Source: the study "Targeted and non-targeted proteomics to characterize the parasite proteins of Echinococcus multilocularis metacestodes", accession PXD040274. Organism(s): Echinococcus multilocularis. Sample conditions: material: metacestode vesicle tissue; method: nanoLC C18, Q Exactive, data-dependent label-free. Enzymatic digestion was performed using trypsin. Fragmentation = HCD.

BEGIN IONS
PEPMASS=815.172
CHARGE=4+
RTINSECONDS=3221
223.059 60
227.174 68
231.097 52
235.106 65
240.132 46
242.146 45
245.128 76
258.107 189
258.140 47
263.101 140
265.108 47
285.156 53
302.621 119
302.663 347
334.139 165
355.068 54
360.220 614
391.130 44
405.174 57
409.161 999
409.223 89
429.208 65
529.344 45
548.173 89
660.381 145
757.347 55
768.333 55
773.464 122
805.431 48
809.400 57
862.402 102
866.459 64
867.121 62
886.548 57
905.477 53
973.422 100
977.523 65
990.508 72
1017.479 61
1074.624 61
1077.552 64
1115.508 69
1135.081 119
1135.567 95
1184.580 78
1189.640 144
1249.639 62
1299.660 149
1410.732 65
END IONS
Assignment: AAFDAAITEVDSIKDETYKDSTLIMQLLR
Conf.: highly likely, 90%
Lower-ranked matches: nothing close
Modifications: none | Formula: C143H233N35O49S | Calculated monoisotopic mass: 3256.6537 Da | Backbone bonds with an ion: 7 of 28 | Residues whose order the peaks leave open: A1-D4, A5-V10, D11-D20, S21-T22, Q26-R29
Peak identities:
  660.38 y5+
  773.46 y6+
  1135.08 y19++
  1074.62 y9+
  405.17 b4+
  886.55 y7+
  529.34 y4+